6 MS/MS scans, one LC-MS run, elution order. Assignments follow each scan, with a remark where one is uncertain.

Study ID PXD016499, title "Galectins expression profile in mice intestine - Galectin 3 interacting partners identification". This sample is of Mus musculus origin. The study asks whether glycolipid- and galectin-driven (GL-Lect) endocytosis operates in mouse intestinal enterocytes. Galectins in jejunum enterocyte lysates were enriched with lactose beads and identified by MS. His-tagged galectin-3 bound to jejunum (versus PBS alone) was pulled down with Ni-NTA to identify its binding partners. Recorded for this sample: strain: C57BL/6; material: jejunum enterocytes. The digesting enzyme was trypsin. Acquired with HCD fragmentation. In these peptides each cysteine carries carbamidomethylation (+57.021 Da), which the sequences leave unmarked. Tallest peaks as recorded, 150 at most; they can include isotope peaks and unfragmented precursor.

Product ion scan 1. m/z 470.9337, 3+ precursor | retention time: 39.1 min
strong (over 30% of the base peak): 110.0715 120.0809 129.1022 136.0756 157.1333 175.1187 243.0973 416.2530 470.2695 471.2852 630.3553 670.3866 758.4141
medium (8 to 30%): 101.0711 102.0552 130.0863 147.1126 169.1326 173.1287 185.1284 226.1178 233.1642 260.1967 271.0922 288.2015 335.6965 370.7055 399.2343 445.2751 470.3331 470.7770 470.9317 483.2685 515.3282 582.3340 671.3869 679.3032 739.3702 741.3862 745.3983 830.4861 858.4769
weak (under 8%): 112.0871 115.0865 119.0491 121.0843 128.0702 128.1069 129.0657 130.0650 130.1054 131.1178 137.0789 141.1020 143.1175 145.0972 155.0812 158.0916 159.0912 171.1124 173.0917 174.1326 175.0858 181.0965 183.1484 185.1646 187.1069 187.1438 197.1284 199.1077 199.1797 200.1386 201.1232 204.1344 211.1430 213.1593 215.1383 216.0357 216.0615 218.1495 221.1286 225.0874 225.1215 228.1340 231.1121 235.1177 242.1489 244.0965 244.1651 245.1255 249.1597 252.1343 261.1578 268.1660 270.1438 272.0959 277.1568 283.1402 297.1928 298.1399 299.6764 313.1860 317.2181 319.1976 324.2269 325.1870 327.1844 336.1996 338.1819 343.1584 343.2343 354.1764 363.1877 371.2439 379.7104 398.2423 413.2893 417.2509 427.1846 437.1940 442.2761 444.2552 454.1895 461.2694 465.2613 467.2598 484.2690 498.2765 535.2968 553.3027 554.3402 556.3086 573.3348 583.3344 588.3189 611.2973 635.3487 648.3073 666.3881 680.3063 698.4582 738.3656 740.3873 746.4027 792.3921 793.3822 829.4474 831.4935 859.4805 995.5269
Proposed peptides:
* (+42.01)-IRGNVYIHPTAK, low
Measured neutral mass: 1409.779 Da
Fragment ions:
110.0715: imm. H
112.0871: imm. R-NH3
128.1069: a1
129.1022: y1-H2O
130.0863: y1-NH3
130.1054: y1-H2O 13C
136.0756: imm. Y
137.0789: imm. Y 13C
147.1126: y1
200.1386: y2-H2O
201.1232: y2-NH3
218.1495: y2
252.1343: internal PTA-H2O
270.1438: internal PTA
277.1568: y5^2
319.1976: y3
325.1870: y6-NH3^2
398.2423: y4-H2O
416.2530: y4
465.2613: prec-NH3^3
470.9317: prec^3
483.2685: b4
484.2690: b4 13C
498.2765: b8^2
535.2968: y5-H2O
553.3027: y5
554.3402: a5
582.3340: b5
583.3344: b5 13C
588.3189: b10-H2O^2
666.3881: y6
745.3983: b6
746.4027: b6 13C
829.4474: y7
830.4861: a7
831.4935: a7 13C
858.4769: b7
859.4805: b7 13C
995.5269: b8

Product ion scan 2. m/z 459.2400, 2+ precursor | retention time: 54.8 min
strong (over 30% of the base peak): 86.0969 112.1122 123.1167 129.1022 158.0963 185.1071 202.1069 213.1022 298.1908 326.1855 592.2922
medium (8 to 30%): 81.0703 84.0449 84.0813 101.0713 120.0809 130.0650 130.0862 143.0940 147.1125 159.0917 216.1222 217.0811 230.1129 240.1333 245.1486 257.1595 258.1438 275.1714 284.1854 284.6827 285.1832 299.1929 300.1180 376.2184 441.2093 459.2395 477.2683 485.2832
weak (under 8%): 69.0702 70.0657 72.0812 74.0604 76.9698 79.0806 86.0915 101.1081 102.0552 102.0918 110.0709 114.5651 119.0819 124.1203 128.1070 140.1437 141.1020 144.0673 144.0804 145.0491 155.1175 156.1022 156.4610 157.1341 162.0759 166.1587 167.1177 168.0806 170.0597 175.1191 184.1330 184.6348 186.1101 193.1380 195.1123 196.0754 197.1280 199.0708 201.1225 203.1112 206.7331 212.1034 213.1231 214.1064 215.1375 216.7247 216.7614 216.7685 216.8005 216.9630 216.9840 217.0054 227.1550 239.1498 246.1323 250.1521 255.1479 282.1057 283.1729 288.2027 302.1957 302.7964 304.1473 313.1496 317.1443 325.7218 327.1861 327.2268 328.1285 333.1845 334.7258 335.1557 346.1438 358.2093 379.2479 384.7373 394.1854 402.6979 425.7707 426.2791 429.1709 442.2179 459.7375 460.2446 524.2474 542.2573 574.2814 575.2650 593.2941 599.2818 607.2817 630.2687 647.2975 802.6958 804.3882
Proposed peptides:
* (+26.02)-IWDTTQK, fairly high
Calculated mass: 916.4654 Da; Bonds covered: 5 of 6; Measured neutral mass: 916.465 Da
Fragment ions:
74.0604: imm. T
84.0449: imm. Q-NH3
84.0813: imm. K-NH3
86.0969: imm. L/I
101.0713: imm. Q
101.1081: imm. K
112.1122: a1
129.1022: y1-H2O
130.0862: y1-NH3
147.1125: y1
159.0917: imm. W
257.1595: y2-H2O
258.1438: y2-NH3
275.1714: y2
298.1908: a2
299.1929: a2 13C
326.1855: b2
327.1861: b2 13C
358.2093: y3-H2O
376.2184: y3
441.2093: b3
459.2395: prec^2
459.7375: prec^2 13C
477.2683: y4
524.2474: b4-H2O
542.2573: b4
574.2814: y5-H2O
575.2650: y5-NH3
592.2922: y5
593.2941: y5 13C

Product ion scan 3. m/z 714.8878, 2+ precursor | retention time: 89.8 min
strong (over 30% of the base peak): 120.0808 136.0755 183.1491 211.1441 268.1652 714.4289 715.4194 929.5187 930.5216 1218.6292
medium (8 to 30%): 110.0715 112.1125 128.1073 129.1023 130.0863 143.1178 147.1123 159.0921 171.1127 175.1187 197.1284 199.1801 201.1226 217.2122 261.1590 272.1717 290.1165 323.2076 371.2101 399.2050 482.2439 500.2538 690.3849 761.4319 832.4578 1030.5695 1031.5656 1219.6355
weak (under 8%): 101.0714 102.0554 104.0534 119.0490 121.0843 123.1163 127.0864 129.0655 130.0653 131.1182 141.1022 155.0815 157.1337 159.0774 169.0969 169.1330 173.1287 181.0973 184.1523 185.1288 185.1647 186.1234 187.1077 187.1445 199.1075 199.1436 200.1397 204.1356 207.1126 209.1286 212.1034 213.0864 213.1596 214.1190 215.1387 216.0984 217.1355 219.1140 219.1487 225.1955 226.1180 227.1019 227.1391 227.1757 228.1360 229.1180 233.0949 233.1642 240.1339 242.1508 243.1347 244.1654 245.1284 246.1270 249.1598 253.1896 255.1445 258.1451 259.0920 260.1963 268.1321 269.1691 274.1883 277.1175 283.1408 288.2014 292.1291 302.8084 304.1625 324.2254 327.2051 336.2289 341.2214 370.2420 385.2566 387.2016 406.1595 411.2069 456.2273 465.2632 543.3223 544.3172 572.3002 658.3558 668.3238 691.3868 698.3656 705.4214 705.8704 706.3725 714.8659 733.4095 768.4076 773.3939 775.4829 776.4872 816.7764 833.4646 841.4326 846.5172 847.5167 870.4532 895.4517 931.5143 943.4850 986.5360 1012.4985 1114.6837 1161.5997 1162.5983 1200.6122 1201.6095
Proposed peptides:
* (+26.02)-ALGMTPAAFSALPR, medium
Measured neutral mass: 1427.761 Da
Fragment ions:
104.0534: imm. M
120.0808: imm. F
121.0843: imm. F 13C
141.1022: internal PA-CO
143.1178: internal LG-CO
157.1337: internal AL-CO
159.0774: internal SA
169.0969: internal PA
171.1127: internal LG
175.1187: y1
181.0973: internal TP-H2O
183.1491: a2
184.1523: a2 13C
185.1288: internal AL
199.1075: internal TP
211.1441: b2
219.1140: internal AF
233.0949: internal MT
240.1339: internal PAA
255.1445: y2-NH3
268.1652: b3
269.1691: b3 13C
272.1717: y2
290.1165: internal GMT
371.2101: a4
385.2566: y3
387.2016: internal PAAF
399.2050: b4
465.2632: y9^2
482.2439: b5-H2O
500.2538: b5
543.3223: y5
572.3002: y11-H2O^2
690.3849: y6
691.3868: y6 13C
761.4319: y7
832.4578: y8
833.4646: y8 13C
929.5187: y9
930.5216: y9 13C
1030.5695: y10
1031.5656: y10 13C
1161.5997: y11
1162.5983: y11 13C
1200.6122: y12-H2O
1201.6095: y12-NH3
1218.6292: y12
1219.6355: y12 13C

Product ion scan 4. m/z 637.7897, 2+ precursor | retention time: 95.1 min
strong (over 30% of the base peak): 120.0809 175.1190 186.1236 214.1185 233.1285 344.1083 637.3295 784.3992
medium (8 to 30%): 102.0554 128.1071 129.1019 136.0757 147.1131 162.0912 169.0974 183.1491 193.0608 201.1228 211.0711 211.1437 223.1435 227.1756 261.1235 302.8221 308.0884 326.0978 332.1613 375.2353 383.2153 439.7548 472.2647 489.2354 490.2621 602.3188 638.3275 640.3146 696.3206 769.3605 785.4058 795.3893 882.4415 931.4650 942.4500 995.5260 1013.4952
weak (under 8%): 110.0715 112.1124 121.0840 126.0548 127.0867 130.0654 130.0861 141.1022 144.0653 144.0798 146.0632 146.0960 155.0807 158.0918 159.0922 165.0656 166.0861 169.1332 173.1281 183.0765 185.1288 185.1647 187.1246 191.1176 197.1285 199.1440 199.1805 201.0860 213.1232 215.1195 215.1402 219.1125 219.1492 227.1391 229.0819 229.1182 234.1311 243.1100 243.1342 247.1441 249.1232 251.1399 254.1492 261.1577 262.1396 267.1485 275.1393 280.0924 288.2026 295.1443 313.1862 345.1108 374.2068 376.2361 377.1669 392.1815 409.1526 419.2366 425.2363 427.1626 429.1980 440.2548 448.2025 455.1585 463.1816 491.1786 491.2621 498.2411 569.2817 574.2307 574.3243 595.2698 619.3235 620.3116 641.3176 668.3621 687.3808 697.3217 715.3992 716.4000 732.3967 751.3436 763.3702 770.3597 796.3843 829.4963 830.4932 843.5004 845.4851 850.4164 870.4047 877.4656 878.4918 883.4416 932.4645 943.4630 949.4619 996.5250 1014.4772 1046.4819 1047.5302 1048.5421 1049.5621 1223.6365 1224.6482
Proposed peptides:
* (+42.01)-EGDFFFDSLR, medium
Measured neutral mass: 1273.565 Da
Fragment ions:
102.0554: imm. E
120.0809: imm. F
121.0840: imm. F 13C
144.0653: a1
158.0918: y1-NH3
175.1190: y1
201.0860: a2
211.0711: b2-H2O
229.0819: b2
288.2026: y2
326.0978: b3-H2O
344.1083: b3
345.1108: b3 13C
375.2353: y3
376.2361: y3 13C
463.1816: a4
490.2621: y4
491.1786: b4
491.2621: y4 13C
619.3235: y5-H2O
784.3992: y6
785.4058: y6 13C
931.4650: y7
932.4645: y7 13C

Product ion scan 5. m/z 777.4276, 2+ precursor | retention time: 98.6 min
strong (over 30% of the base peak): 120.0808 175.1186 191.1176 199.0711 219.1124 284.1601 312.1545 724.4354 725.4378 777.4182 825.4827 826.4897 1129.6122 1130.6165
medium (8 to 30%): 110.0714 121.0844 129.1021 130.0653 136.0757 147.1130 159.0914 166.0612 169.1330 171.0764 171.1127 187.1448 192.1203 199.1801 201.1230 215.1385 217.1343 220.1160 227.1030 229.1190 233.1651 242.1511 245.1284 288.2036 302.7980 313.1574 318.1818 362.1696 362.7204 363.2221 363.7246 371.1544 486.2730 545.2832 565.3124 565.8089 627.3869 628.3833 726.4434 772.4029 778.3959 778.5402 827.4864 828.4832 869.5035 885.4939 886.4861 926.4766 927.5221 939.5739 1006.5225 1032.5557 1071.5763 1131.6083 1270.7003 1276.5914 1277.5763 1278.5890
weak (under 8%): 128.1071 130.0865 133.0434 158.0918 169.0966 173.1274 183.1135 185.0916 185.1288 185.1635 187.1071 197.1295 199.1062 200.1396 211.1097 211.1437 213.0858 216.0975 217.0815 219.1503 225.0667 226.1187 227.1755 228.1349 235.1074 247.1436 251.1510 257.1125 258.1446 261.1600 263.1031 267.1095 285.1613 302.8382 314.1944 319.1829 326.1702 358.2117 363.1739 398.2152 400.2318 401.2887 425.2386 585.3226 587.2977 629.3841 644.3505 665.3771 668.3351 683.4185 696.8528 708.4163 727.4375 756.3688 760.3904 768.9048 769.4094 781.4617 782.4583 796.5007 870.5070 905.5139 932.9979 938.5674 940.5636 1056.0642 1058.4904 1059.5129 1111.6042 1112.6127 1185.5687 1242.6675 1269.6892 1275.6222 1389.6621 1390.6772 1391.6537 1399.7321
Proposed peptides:
* (+26.02)-DGIIPFLQVFGHGK, fairly high
Calculated mass: 1552.8402 Da; Bonds covered: 10 of 13; Measured neutral mass: 1552.841 Da
Fragment ions:
110.0714: imm. H
120.0808: imm. F
121.0844: imm. F 13C
129.1021: y1-H2O
130.0865: y1-NH3
147.1130: y1
171.0764: a2
187.1071: y2-NH3
199.0711: b2
284.1601: a3
285.1613: a3 13C
312.1545: b3
313.1574: b3 13C
358.2117: internal IPF
398.2152: y4
425.2386: b4
486.2730: internal PFLQ
545.2832: y5
565.3124: y10^2
565.8089: y10^2 13C
644.3505: y6
768.9048: prec-NH3^2
769.4094: prec-NH3^2 13C
772.4029: y7
885.4939: y8
1032.5557: y9
1129.6122: y10
1130.6165: y10 13C

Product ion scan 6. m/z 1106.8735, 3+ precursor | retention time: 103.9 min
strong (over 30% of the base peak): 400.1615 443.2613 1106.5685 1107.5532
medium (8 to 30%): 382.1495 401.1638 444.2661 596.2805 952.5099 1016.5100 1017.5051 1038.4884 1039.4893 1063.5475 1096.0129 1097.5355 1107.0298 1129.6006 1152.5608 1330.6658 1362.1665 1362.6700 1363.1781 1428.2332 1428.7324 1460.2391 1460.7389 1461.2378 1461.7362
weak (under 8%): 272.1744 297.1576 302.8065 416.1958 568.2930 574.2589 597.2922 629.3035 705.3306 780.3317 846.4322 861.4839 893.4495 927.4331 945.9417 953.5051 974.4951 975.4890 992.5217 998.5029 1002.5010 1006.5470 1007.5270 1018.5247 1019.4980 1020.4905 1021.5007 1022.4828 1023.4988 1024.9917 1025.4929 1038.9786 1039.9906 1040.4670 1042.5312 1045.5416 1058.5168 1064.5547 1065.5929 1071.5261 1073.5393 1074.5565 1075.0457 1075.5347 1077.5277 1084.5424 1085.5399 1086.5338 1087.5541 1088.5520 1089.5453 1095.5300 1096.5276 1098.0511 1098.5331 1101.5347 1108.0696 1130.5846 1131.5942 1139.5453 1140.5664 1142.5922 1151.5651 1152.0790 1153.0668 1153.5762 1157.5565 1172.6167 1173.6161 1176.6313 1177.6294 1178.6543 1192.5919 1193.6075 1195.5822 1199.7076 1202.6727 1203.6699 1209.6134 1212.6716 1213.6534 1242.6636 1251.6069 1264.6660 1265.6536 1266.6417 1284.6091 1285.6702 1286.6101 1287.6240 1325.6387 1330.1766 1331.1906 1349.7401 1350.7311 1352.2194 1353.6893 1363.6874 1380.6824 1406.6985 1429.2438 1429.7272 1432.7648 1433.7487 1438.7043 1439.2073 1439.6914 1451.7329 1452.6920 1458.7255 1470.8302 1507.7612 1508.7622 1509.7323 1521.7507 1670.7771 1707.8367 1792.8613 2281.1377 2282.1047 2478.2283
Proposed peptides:
* DFHPVPSIIGINNDEYGWILPTIM(+15.99)DPAQK + a sodium ion in place of a proton (+21.982 Da) (site open), low
Measured neutral mass: 3317.599 Da
Fragment ions:
297.1576: internal PAQ
382.1495: b3-H2O
400.1615: b3
401.1638: b3 13C
443.2613: y4
444.2661: y4 13C
596.2805: b5
705.3306: y6
893.4495: b8
945.9417: b17^2
952.5099: y9-CH4SO
953.5051: y9-CH4SO 13C
998.5029: y9-H2O
1006.5470: b9
1016.5100: y9
1017.5051: y9 13C
1045.5416: b10-H2O
1063.5475: b10
1064.5547: b10 13C
1065.5929: y10-CH4SO
1085.5399: prec-CH4SO^3
1095.5300: b19^2
1129.6006: y10
1176.6313: b11
1177.6294: b11 13C
1242.6636: y11
1330.1766: y24-CH4SO^2
1362.1665: y24^2
1362.6700: y24^2 13C
1363.1781: y24^2 13C2
1363.6874: y24^2 13C3
1428.2332: y26-CH4SO^2
1428.7324: y26-CH4SO^2 13C
1429.2438: y26-CH4SO^2 13C2
1438.7043: b25^2
1439.2073: b25^2 13C
1451.7329: y26-NH3^2
1460.2391: y26^2
1460.7389: y26^2 13C
1461.2378: y26^2 13C2
1461.7362: y26^2 13C3
1670.7771: b15